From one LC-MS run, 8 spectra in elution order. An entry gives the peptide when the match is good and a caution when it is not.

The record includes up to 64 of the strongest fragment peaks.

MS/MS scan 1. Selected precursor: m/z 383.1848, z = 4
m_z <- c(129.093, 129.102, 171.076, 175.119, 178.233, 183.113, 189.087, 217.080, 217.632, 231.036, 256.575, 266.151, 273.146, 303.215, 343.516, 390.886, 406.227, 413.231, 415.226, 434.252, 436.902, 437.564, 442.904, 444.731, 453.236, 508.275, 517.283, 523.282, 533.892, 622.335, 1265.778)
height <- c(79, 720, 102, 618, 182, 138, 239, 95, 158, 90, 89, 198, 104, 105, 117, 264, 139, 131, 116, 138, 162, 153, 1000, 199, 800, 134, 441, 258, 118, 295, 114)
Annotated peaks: nothing assigned
Hits: no peptide assigned
Precursor neutral mass: 1528.710 Da

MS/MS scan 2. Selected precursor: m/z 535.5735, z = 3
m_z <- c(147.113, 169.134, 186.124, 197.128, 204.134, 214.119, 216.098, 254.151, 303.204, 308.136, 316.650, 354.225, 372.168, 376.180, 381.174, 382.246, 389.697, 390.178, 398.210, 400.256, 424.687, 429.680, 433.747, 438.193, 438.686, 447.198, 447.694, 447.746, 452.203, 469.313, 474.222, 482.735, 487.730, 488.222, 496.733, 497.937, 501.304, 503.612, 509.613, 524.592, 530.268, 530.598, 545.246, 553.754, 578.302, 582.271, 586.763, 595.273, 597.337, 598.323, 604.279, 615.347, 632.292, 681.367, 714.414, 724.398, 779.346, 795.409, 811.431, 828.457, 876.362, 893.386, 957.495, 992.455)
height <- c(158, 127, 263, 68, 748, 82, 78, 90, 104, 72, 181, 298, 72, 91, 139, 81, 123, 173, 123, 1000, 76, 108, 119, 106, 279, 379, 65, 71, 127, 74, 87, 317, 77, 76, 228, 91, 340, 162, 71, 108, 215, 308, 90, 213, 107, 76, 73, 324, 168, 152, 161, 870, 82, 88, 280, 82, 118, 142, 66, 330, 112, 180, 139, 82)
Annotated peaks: nothing assigned
Hits: no peptide assigned
Precursor neutral mass: 1603.699 Da

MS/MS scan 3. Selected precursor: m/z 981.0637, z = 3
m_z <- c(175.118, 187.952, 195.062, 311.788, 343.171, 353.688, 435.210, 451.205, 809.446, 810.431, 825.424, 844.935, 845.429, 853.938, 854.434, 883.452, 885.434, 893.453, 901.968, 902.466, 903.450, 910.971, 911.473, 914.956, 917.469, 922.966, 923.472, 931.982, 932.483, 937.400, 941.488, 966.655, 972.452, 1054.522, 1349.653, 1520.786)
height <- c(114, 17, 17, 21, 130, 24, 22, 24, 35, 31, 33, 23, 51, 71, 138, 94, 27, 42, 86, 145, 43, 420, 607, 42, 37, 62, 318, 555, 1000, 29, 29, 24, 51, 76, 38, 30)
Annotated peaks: nothing assigned
Hits: none found
Precursor neutral mass: 2940.169 Da

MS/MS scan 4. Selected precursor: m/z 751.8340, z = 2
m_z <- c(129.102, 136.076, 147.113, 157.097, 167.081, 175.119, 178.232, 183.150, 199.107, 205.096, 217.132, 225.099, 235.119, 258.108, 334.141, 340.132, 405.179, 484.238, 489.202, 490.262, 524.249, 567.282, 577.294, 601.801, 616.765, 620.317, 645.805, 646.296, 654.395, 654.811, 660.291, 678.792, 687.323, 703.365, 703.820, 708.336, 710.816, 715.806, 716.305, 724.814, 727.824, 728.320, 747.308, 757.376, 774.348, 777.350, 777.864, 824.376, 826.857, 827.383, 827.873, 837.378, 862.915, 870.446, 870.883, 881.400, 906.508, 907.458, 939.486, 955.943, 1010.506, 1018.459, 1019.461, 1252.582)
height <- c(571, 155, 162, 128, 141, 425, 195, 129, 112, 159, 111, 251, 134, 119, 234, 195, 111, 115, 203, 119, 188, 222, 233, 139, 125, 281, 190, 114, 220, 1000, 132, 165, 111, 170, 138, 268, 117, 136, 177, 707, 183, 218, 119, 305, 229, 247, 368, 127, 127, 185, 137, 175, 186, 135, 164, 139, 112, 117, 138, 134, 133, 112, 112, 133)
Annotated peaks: nothing assigned
Hits: no confident match
Precursor neutral mass: 1501.653 Da

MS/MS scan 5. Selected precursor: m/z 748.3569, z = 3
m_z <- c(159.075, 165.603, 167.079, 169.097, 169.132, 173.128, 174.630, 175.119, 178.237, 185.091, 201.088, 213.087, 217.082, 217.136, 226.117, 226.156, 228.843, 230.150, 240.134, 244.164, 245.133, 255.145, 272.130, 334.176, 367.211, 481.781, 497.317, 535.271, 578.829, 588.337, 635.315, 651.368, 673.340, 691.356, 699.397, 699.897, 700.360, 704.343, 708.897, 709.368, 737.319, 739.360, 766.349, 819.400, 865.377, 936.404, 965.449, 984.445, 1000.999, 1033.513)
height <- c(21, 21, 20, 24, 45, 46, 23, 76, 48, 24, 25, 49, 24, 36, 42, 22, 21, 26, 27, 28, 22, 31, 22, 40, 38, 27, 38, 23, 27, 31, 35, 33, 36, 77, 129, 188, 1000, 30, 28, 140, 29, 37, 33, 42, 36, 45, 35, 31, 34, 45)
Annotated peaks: nothing assigned
Hits: unassigned
Precursor neutral mass: 2242.049 Da

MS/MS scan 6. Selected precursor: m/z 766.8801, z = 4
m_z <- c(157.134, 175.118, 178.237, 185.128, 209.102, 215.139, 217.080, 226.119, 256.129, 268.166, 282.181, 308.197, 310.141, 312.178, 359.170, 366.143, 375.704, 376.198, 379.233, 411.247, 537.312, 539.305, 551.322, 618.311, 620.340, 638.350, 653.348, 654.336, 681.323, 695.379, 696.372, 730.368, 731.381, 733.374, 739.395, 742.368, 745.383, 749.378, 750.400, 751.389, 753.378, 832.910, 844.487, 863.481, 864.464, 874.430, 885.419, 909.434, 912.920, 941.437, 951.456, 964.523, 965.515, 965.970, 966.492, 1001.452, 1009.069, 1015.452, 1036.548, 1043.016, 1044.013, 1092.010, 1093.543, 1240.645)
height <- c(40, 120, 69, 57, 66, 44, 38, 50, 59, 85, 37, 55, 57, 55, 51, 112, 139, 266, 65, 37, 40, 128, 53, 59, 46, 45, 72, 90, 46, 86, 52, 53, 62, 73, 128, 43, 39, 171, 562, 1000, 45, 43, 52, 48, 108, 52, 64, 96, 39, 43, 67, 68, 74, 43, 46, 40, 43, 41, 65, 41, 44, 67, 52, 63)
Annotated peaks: nothing assigned
Hits: no reliable match
Precursor neutral mass: 3063.491 Da

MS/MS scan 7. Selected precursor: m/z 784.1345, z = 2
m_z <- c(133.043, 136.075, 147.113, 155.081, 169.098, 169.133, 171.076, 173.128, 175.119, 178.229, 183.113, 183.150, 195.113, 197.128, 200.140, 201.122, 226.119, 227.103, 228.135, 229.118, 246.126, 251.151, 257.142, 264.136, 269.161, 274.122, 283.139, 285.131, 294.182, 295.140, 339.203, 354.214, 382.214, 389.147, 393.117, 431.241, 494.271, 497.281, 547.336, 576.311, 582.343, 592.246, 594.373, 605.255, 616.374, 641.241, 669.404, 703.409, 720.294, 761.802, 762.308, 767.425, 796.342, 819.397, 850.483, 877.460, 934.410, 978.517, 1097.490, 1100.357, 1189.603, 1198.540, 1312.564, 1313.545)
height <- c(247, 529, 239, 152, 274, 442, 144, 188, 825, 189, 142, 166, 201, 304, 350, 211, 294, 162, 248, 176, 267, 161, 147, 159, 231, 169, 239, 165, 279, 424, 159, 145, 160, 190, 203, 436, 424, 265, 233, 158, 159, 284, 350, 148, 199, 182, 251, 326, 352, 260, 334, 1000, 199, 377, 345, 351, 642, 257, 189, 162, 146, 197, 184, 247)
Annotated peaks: nothing assigned
Hits: no reliable match
Precursor neutral mass: 1566.254 Da

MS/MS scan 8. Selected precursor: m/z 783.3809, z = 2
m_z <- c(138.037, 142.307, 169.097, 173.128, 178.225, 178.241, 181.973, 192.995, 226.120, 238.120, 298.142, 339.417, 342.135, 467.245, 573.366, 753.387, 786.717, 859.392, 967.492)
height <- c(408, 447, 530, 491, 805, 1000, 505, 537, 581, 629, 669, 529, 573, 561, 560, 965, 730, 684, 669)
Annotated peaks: nothing assigned
Hits: no reliable match
Precursor neutral mass: 1564.747 Da

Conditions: Source organism: Mus musculus. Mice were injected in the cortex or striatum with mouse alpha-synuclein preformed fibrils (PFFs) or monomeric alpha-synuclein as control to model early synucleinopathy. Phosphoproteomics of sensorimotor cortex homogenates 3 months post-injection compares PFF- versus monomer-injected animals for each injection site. Enzyme: trypsin. Spectra from Orbitrap Fusion Lumos, fragmentation method HCD.